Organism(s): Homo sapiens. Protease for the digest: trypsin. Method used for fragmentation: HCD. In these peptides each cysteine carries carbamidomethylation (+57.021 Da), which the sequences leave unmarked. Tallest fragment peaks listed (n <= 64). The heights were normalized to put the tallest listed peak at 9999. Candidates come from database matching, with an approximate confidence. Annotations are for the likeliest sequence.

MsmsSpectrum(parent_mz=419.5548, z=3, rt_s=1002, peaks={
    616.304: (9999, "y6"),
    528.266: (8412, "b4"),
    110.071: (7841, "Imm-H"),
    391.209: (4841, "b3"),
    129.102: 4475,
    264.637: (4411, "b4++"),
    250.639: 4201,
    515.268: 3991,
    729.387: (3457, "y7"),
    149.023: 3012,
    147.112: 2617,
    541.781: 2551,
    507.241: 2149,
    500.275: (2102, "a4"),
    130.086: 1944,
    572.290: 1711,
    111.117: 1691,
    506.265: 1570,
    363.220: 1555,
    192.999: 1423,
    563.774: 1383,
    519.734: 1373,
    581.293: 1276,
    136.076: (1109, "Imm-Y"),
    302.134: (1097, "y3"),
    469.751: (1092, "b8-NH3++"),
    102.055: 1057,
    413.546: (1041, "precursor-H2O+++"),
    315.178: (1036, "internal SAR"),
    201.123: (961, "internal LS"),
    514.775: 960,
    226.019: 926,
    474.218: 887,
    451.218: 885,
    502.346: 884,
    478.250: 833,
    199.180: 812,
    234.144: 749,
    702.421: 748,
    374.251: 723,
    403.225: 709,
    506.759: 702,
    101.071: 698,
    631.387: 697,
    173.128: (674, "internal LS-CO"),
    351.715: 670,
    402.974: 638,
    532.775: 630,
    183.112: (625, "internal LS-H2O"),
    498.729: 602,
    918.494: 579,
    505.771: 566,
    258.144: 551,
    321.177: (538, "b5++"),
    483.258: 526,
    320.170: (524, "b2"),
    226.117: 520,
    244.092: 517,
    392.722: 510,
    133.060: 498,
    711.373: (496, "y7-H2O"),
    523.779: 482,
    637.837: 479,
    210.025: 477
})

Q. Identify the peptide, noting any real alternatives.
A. RYAHLSARPAD
Confidence: high, 98%
Other contenders: n/a

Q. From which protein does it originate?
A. Fascin (FSCN1, Q16658), residues 151 to 161.

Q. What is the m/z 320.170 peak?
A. Assignment for m/z 320.170: b2, i.e. the first 2 residues (RY), charge 1+.